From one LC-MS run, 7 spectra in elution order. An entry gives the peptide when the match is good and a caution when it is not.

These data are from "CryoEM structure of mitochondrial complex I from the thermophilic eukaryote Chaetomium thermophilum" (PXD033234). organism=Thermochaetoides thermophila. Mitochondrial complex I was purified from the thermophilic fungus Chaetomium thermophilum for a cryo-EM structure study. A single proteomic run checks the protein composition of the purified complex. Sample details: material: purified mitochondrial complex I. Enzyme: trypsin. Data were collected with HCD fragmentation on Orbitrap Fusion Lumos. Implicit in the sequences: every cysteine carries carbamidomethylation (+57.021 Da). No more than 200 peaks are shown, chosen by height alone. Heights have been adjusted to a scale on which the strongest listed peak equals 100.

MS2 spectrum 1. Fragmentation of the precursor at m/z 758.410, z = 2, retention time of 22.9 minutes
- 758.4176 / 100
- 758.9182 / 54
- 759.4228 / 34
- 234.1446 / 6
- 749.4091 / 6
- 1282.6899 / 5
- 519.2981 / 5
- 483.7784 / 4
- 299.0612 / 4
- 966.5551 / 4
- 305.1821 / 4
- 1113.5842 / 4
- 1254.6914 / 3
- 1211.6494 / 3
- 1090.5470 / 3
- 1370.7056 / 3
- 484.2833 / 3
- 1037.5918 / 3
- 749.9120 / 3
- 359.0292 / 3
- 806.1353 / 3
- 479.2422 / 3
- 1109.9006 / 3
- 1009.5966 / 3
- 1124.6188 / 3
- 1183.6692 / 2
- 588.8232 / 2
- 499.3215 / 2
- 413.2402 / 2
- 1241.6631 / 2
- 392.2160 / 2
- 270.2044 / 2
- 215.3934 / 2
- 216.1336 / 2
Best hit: none found

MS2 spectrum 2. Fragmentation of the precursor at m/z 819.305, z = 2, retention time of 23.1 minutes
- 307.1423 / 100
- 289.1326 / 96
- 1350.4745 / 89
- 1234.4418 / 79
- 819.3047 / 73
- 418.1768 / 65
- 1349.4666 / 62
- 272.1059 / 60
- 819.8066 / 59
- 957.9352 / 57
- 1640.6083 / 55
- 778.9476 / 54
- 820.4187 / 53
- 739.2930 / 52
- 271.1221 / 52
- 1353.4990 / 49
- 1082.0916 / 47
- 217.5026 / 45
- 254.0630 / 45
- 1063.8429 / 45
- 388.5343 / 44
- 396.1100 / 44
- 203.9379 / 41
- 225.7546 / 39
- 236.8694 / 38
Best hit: no reliable match

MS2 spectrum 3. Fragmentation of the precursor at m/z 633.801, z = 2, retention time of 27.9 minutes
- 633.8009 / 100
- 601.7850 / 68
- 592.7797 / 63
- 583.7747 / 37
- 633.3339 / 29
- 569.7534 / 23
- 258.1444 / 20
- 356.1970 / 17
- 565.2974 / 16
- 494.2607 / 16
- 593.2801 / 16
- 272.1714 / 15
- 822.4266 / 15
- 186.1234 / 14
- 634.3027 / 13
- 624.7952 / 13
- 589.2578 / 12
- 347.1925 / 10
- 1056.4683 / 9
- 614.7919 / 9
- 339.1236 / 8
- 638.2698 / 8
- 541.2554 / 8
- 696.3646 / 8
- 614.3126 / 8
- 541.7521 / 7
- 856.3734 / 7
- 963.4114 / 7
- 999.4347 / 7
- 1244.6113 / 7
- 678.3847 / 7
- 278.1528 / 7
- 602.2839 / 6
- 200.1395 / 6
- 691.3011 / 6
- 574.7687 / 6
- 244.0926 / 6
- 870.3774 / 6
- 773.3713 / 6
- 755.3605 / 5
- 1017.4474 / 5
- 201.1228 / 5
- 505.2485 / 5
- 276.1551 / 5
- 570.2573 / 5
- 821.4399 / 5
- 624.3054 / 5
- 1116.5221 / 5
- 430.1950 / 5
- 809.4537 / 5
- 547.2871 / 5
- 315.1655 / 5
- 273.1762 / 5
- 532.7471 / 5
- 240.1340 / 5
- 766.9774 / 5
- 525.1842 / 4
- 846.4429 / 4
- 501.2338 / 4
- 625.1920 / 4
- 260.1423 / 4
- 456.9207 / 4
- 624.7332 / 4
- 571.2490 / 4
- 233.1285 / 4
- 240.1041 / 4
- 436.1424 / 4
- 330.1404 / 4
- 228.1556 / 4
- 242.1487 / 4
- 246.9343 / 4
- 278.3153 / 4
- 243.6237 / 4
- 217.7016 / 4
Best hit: unassigned

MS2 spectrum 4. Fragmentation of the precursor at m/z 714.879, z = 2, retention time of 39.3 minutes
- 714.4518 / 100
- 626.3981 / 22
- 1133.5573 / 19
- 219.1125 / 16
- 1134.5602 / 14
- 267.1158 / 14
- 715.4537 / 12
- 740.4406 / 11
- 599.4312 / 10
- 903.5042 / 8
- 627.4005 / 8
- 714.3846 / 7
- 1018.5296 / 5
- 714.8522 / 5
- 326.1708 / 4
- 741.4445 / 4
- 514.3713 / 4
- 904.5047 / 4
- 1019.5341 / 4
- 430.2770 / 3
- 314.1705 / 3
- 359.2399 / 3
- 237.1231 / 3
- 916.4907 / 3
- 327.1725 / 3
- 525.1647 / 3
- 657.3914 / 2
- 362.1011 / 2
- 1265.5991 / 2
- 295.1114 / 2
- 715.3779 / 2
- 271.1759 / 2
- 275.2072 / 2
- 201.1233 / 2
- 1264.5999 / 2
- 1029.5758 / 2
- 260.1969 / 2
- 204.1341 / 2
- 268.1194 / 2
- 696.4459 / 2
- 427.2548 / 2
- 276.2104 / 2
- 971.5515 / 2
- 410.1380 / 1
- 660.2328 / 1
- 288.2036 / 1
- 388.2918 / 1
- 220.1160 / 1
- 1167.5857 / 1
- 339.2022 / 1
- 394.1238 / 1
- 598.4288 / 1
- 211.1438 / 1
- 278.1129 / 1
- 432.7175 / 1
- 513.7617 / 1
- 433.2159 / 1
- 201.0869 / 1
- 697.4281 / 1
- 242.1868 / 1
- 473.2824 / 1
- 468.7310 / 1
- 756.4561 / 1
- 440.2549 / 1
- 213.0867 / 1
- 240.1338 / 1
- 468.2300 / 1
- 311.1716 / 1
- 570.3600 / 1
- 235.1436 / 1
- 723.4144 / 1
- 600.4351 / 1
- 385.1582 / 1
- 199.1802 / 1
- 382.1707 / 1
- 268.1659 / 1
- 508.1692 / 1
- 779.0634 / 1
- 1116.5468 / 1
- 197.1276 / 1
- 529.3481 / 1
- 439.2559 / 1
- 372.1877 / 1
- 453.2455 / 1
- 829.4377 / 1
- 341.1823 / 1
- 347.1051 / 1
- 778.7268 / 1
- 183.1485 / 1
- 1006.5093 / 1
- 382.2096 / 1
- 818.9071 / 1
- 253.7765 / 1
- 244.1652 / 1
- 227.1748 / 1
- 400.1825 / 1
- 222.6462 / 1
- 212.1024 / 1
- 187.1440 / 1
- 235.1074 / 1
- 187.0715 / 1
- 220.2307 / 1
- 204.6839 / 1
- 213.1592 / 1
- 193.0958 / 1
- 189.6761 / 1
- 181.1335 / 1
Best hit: GGVGELCVSGPLVGK
How sure: 0.70
Ion assignments: y2 (204.1341), a5 (372.1877), b5-H2O (382.1707), b5 (400.1825), y6 (570.3600), y7 (657.3914), y8 (756.4561), y9 (916.4907), y10 (1029.5758)
Another precursor seems to contribute: YMDDYNPVAAIR, 2+, precursor 714.33. Ions: y2 (288.2036), b2 (295.1114), y3 (359.2399), b3 (410.1380), y4 (430.2770), b4 (525.1647), y5 (529.3481), y6 (626.3981), y7 (740.4406), y8 (903.5042), y9 (1018.5296), y10 (1133.5573), y11 (1264.5999)

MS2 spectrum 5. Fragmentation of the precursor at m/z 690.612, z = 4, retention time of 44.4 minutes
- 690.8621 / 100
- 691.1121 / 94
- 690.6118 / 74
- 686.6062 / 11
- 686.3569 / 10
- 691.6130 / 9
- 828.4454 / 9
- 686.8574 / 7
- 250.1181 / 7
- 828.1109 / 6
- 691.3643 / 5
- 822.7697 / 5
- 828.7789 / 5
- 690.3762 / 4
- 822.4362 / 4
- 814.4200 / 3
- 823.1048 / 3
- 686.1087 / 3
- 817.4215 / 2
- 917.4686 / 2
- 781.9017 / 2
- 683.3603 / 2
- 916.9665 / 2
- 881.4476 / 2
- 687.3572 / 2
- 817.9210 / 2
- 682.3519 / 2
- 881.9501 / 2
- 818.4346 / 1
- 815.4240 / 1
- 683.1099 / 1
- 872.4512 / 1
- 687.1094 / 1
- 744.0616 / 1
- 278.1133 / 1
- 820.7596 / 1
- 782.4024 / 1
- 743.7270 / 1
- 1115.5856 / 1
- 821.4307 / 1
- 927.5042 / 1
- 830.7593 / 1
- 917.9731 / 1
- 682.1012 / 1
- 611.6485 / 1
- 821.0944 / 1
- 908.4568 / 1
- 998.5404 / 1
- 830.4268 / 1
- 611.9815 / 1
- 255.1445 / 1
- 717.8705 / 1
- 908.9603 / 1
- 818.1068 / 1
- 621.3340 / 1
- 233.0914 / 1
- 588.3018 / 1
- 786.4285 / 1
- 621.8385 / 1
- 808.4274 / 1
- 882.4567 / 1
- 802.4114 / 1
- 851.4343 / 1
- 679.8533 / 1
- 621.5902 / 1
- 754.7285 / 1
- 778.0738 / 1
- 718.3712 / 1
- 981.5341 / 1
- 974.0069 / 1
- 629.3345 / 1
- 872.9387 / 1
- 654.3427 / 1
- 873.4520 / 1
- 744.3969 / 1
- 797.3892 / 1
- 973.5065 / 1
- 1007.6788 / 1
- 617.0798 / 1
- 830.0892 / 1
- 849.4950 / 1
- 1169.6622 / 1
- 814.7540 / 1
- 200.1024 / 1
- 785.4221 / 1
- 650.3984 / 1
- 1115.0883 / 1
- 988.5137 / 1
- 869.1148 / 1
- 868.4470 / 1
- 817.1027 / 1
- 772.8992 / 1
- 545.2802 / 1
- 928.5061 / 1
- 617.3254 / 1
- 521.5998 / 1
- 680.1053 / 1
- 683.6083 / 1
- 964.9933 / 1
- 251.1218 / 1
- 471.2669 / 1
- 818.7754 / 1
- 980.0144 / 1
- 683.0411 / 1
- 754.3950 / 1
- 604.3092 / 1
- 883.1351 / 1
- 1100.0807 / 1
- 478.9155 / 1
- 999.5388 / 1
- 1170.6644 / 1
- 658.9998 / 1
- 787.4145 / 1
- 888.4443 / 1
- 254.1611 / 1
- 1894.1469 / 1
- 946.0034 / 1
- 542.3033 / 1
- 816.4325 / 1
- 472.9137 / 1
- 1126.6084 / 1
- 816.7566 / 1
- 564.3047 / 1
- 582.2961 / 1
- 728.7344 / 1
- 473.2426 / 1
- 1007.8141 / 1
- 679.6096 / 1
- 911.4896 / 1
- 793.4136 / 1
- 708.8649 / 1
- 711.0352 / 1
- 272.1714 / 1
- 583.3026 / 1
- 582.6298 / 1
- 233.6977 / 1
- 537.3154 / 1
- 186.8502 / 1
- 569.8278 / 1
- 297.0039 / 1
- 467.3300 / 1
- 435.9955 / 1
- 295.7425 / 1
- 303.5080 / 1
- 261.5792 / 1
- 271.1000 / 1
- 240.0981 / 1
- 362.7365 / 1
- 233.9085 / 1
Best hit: none found

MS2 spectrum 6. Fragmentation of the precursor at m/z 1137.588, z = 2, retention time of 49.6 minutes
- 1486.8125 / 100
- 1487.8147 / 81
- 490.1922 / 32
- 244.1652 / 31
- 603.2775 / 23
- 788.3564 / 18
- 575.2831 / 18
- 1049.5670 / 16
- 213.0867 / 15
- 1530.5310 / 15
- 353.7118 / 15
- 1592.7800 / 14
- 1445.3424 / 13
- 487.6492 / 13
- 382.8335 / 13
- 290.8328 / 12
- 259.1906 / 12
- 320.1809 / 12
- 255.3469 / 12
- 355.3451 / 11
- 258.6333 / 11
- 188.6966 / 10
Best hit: unassigned

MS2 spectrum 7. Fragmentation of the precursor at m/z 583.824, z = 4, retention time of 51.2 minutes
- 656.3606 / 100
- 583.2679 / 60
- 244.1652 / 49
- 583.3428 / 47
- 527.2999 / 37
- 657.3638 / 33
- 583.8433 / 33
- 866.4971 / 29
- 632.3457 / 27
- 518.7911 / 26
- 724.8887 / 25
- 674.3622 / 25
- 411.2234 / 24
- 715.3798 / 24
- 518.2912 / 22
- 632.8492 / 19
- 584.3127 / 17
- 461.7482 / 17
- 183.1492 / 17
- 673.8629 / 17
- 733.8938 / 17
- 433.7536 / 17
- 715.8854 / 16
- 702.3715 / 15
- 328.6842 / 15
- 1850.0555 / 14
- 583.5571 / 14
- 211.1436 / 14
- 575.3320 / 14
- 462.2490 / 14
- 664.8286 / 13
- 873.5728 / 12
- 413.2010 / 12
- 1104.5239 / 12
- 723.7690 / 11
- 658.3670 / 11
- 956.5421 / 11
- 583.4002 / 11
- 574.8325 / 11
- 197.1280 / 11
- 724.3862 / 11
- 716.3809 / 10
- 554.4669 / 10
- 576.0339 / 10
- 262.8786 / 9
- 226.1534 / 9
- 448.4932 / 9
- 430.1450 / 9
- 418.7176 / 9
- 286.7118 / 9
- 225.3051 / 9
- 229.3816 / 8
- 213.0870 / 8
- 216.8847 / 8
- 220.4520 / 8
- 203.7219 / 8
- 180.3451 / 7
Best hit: no confident match